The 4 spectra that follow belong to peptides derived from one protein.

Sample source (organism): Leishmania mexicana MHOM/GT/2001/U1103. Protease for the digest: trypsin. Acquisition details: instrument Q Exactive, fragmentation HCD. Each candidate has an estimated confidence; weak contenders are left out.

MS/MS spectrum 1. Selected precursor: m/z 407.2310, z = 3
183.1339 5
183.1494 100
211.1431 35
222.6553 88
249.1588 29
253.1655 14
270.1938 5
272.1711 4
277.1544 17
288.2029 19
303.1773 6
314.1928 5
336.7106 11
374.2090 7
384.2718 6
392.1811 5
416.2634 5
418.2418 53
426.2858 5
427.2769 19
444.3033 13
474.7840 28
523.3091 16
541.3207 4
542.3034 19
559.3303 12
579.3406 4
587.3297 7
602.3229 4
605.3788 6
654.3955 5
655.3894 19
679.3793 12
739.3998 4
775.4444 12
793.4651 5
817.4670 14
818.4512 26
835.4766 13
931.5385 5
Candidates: {"SSPIYIDLRR": "99%"}
Peak labels:
int(PI-CO) 183.1494
int(PI) 211.1431
y3^2+ 222.6553
int(IY-CO) 249.1588
int(LR) 270.1938
int(IY) 277.1544
y2-NH3 314.1928
y5^2+ 336.7106
int(PIY) 374.2090
int(YID) 392.1811
y6^2+ 418.2418
y3-NH3 427.2769
y3 444.3033
y7^2+ 474.7840
y8^2+ 523.3091
y4-H2O 541.3207
y4-NH3 542.3034
y4 559.3303
y5-NH3 655.3894
y6-H2O 817.4670
y6-NH3 818.4512
y6 835.4766
y7-NH3 931.5385

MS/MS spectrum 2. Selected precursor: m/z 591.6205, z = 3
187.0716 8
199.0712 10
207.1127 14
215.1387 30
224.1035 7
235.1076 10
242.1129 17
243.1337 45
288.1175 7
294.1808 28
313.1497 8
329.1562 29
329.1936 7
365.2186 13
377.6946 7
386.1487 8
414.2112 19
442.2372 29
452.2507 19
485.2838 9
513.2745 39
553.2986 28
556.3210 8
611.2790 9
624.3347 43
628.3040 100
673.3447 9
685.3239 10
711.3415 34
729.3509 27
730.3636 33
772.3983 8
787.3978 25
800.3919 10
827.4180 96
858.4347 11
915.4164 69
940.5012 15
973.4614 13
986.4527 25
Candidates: {"RGDIADTADAYATSAFK": "99%"}
Peak labels:
int(AD) 187.0716
int(AY-CO) 207.1127
int(AY) 235.1076
int(ADT) 288.1175
y2 294.1808
b3 329.1562
y3 365.2186
b4 442.2372
y4 452.2507
a5 485.2838
b5 513.2745
y5 553.2986
b6-NH3 611.2790
y6 624.3347
b6 628.3040
b7-H2O 711.3415
b7 729.3509
a8 772.3983
y7 787.3978
b8 800.3919
y8 858.4347
b9 915.4164
y9 973.4614
b10 986.4527

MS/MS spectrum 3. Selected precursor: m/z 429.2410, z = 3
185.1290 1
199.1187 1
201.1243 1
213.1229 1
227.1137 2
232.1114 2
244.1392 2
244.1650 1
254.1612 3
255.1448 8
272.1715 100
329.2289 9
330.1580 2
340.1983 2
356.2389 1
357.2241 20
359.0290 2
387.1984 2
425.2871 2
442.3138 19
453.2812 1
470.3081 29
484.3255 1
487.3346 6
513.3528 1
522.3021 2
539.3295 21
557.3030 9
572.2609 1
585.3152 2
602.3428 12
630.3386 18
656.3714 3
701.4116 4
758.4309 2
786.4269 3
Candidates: {"RSLLC[Carbamidomethyl]VGLDPR": "99%"}
Peak labels:
int(SL) 201.1243
b2-NH3 227.1137
b2 244.1392
y2-H2O 254.1612
y2-NH3 255.1448
y2 272.1715
a3 329.2289
b3-NH3 340.1983
b3 357.2241
y3 387.1984
a4 442.3138
b4-NH3 453.2812
b4 470.3081
y5 557.3030
a5 602.3428
b5 630.3386
y6 656.3714
a7 758.4309
b7 786.4269

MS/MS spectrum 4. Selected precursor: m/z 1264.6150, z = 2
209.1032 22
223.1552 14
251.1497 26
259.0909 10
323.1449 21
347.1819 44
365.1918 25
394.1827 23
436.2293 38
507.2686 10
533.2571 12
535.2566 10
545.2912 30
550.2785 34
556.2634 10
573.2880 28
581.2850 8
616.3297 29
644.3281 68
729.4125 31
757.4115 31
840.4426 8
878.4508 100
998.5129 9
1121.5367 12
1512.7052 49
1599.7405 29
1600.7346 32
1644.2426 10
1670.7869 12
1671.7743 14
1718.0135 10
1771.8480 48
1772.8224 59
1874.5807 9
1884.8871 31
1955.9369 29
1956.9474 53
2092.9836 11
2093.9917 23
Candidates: {"HLNAHAITASPYMGADSLQPFMR": "99%"}
Peak labels:
int(AH) 209.1032
a2 223.1552
b2 251.1497
int(NAH) 323.1449
b3-H2O 347.1819
b3 365.1918
int(NAHA) 394.1827
b4 436.2293
y4-NH3 533.2571
a5 545.2912
y4 550.2785
b5-NH3 556.2634
b5 573.2880
a6 616.3297
b6 644.3281
a7 729.4125
b7 757.4115
b8-H2O 840.4426
y7 878.4508
b10-H2O 998.5129
y10 1121.5367
y13 1512.7052
y14 1599.7405
y14 isotope 1600.7346
y15 1670.7869
y17 1884.8871
y18 1955.9369
y18 isotope 1956.9474
y19 2092.9836
y19 isotope 2093.9917

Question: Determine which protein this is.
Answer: Orotidine 5'-phosphate decarboxylase (LMXM_16_0550, E9AQL3).

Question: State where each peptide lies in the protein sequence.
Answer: RSLLCVGLDPR (13-23), RGDIADTADAYATSAFK (85-101), HLNAHAITASPYMGADSLQPFMR (102-124), SSPIYIDLRR (283-292).

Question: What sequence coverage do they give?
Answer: 61 of 457 residues; coverage 13%.